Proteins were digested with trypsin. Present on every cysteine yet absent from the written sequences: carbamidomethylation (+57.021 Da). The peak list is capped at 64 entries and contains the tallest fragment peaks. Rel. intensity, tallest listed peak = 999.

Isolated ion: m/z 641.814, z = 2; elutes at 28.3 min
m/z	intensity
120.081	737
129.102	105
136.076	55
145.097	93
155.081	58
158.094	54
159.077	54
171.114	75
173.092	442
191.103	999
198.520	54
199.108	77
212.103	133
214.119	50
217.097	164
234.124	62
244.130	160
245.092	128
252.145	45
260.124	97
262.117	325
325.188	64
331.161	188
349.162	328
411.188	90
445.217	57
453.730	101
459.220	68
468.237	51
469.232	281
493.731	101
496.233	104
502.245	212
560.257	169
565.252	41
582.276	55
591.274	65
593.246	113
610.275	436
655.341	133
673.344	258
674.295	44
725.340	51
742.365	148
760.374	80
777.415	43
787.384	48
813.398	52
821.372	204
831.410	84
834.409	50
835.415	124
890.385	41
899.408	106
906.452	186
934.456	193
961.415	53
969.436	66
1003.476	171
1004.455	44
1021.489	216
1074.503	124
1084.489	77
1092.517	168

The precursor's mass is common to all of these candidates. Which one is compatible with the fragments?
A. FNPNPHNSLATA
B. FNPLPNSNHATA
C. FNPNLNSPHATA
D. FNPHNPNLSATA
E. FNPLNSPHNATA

D, namely FNPHNPNLSATA.

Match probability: 0.99
Peak labels: 120.081 is Imm-F, 159.077 is internal-SA, 173.092 is y2-H2O, 191.103 is y2, 212.103 is internal-NP, 234.124 is a2, 244.130 is y3-H2O, 245.092 is b2-NH3, 260.124 is internal-SAT, 262.117 is b2, 325.188 is internal-PNL, 331.161 is y4-H2O, 349.162 is internal-NPH, 411.188 is b7^2+, 453.730 is y9-H2O^2+, 459.220 is b8-NH3^2+, 468.237 is a4, 496.233 is b4, 502.245 is b9-H2O^2+, 560.257 is internal-PHNPN, 582.276 is a5, 593.246 is b5-NH3, 610.275 is b5, 655.341 is y7-H2O, 673.344 is y7, 787.384 is y8, 821.372 is b7, 906.452 is y9-H2O, 934.456 is b8, 1003.476 is b9-H2O, 1004.455 is b9-NH3, 1021.489 is b9, 1074.503 is b10-H2O, 1092.517 is b10